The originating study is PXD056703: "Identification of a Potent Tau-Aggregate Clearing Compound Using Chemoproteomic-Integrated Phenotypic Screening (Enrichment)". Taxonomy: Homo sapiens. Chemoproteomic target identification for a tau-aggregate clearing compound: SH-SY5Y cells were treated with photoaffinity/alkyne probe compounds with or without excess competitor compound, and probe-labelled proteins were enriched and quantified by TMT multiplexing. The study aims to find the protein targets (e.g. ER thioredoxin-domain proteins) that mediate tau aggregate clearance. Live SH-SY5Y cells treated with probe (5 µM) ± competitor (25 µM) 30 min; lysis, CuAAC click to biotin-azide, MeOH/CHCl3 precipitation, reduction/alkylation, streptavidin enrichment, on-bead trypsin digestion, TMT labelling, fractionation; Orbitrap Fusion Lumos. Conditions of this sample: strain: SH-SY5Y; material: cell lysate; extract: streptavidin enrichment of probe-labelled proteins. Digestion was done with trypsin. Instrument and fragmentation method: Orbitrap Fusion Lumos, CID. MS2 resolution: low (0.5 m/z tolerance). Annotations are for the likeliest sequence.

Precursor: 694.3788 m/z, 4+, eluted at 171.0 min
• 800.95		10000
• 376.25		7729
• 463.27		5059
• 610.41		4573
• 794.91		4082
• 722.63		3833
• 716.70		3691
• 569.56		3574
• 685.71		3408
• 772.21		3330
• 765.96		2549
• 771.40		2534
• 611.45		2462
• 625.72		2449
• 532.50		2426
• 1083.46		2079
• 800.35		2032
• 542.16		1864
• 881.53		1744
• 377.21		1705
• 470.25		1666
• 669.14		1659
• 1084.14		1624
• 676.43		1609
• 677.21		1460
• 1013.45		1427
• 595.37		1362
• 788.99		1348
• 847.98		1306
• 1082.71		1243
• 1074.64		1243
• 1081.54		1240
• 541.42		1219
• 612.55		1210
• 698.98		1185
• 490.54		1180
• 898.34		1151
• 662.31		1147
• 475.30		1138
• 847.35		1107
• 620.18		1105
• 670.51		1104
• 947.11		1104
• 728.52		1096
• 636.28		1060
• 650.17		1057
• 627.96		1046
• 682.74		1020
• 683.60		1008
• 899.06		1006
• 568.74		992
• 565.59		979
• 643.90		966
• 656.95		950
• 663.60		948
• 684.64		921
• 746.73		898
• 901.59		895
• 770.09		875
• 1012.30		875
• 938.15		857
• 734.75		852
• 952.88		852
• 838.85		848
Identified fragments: 376.25 = y1 +K(tmt); 463.27 = y2 +S; 610.41 = y3 +F; 898.34 = y15^2; 1081.54 = b11; 541.42 = b11^2; 899.06 = b18^2; 1012.30 = b20^2 +IL
Peptide: GIHSAIDASQTPDVVFASILAAFSK(tmt) [good, 85%]
Modified residues: a TMT 6/10/11-plex tag on K25
Elemental formula: C123[13C]4H201N30[15N]O38
Monoisotopic mass: 2773.4853 Da
Explained intensity: 19%
Backbone bonds with an ion: 7 of 24
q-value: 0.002
From protein: Adenylate kinase 2, mitochondrial (AK2, P54819)
Organism: Homo sapiens
Observed mass: 2773.486 Da
Stretches of unproven order: G1-Q10, P12-S18